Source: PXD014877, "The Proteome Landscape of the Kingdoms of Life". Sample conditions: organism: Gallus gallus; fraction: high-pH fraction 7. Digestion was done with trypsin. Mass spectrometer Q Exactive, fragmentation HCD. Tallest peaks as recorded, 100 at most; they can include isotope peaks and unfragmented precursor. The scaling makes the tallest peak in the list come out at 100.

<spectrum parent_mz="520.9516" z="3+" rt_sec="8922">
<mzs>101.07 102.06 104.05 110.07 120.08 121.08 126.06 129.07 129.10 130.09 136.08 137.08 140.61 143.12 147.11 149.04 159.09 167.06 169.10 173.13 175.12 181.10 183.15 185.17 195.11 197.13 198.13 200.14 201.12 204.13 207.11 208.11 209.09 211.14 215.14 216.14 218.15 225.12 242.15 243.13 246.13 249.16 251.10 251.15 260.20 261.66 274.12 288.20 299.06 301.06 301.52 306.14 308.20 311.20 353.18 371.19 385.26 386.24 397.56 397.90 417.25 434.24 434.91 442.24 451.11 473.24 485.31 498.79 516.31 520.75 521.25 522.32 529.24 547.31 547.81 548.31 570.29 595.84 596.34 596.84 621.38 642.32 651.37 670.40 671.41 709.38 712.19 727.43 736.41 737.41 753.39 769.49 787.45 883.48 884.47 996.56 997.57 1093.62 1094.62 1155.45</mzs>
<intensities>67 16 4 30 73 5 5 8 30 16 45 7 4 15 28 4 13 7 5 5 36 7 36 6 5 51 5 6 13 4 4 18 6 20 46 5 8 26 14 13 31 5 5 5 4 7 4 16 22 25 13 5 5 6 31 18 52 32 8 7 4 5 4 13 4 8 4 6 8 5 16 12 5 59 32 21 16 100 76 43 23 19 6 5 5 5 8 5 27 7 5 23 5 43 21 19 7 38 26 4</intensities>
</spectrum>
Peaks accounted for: 175.12: y1 +R; 288.20: y2 +L; 385.26: y3 +P; 261.66: y4^2 +H; 621.38: y5 +V; 311.20: y5^2; 736.41: y6 +D; 883.48: y7 +F; 442.24: y7^2; 996.56: y8 +L; 498.79: y8^2; 1093.62: y9 +P; 547.31: y9^2; 595.84: y10^2 +P; 397.56: y10^3; 243.13: b2 +EL; 371.19: b3 +Q; 225.12: b2-H2O; 353.18: b3-H2O; 102.06: a1; 215.14: a2; 183.15: internal PL-CO; 195.11: internal PP; 211.14: internal PL; 242.15: internal LQ; 308.20: internal PPL; 473.24: internal PLFD; 570.29: internal PPLFD; 101.07: Q immonium; 110.07: H immonium; 120.08: F immonium; 121.08: F immonium isotope; 216.14: a2 isotope; 397.90: y10^3 isotope; 547.81: y9^2 isotope; 548.31: y9^2 2nd isotope; 596.34: y10^2 isotope; 596.84: y10^2 2nd isotope; 737.41: y6 isotope; 1094.62: y9 isotope
Peptide candidates:
1. ELQPPLFDVHPLR (confidence 90%)
Modified residues: none
Formula: C73H113N19O19
Monoisotopic mass: 1559.8460 Da
Precursor mass error: -8.3 ppm
Intensity explained: 63%
Cleavages seen: 11 of 12
Stretches of unproven order: E1-L2